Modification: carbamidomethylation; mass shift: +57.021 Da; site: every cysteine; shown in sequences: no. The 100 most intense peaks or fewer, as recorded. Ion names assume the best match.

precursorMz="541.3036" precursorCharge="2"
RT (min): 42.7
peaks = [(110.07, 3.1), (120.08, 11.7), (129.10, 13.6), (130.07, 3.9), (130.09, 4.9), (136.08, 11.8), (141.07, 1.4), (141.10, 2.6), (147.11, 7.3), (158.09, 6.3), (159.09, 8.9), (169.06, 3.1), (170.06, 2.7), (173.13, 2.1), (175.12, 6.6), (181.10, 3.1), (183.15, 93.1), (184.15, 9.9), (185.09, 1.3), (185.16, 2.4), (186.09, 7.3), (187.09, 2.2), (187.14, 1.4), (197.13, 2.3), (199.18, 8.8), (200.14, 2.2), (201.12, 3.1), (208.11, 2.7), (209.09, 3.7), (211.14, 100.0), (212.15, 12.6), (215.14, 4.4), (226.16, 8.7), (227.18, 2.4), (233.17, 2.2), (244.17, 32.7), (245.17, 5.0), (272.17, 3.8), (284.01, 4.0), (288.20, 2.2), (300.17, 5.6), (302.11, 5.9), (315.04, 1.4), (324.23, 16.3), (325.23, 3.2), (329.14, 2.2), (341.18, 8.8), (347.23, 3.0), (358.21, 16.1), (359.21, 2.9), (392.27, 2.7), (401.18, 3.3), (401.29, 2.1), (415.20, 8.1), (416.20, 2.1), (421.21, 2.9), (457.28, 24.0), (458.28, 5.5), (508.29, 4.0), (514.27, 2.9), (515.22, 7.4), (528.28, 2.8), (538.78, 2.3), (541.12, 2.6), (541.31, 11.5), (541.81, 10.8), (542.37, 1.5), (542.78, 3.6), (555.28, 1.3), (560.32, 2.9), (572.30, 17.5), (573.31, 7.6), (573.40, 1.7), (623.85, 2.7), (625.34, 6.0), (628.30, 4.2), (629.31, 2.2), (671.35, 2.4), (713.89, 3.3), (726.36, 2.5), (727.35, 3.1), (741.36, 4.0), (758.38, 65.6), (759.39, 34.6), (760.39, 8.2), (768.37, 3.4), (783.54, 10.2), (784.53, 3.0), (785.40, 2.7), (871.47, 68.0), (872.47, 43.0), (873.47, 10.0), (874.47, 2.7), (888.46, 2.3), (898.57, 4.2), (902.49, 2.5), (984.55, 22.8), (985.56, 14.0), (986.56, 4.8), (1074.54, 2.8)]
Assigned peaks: 147.11 is y1 | 244.17 is y2 | 358.21 is y3 | 457.28 is y4 | 572.30 is y5 | 758.38 is y6 | 871.47 is y7 | 984.55 is y8 | 211.14 is b2 | 324.23 is b3 | 625.34 is b5 | 129.10 is y1-H2O | 130.09 is y1-NH3 | 226.16 is y2-H2O | 341.18 is y3-NH3 | 555.28 is y5-NH3 | 741.36 is y6-NH3 | 183.15 is a2 | 199.18 is int LI-CO | 227.18 is int LI | 272.17 is int IW-CO | 300.17 is int IW | 302.11 is int WD | 329.14 is int DVN | 401.18 is int WDV | 415.20 is int IWD | 514.27 is int IWDV | 515.22 is int WDVN | 528.28 is int LIWD | 159.09 is W immonium | 184.15 is a2 M+1 | 212.15 is b2 M+1 | 245.17 is y2 M+1 | 325.23 is b3 M+1 | 359.21 is y3 M+1 | 416.20 is int IWD M+1 | 458.28 is y4 M+1 | 573.31 is y5 M+1 | 759.39 is y6 M+1 | 760.39 is y6 M+2 | 872.47 is y7 M+1 | 873.47 is y7 M+2 | 874.47 is y7 M+3 | 985.56 is y8 M+1 | 986.56 is y8 M+2
Leading candidate: PLIWDVNPK (confidence 99%)
Modified residues: none
Molecular formula: C52H80N12O13
Calculated mass: 1080.5968 Da
Mass error: -3.8 ppm
Intensity explained: 78%
Cleavages seen: 8 of 8
Order not fixed by the main ion series: none

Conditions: Sample organism: Homo sapiens. Fragment ions were generated by HCD.